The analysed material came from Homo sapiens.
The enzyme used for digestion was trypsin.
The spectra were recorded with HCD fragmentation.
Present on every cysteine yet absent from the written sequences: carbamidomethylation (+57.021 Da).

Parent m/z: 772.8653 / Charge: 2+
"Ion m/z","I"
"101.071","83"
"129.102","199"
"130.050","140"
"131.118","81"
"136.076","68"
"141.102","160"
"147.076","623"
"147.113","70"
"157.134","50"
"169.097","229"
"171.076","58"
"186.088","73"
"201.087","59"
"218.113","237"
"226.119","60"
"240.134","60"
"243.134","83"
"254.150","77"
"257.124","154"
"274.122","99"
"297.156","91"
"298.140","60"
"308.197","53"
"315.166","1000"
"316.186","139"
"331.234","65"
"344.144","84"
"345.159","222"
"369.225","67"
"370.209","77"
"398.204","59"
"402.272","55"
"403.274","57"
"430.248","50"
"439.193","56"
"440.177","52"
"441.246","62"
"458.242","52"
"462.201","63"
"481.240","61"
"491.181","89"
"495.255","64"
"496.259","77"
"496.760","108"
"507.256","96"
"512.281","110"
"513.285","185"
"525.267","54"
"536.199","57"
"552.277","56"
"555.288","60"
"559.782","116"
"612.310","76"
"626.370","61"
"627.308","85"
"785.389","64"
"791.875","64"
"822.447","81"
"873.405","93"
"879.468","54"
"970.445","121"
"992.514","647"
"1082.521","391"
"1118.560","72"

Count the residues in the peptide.
Residue count: 14.

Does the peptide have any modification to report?
Yes, the peptide has oxidation on M11.

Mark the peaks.
147.076 y1 +Q | 218.113 y2 +A | 315.166 y3 +P | 462.201 y4 +M[Oxidation] | 243.134 b2 +LE | 627.308 b6 | 970.445 b9 +IDD | 130.050 y1-NH3 | 201.087 y2-NH3 | 297.156 y3-H2O | 298.140 y3-NH3 | 398.204 y4-CH4SO | 257.124 internal GQA | 344.144 internal IDD | 370.209 internal GQAI | 491.181 internal DDLM[Oxidation] | 101.071 imm Q

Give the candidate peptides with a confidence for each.
LEQGQAIDDLM[Oxidation]PAQ
P(correct): 0.99
Close rivals: none found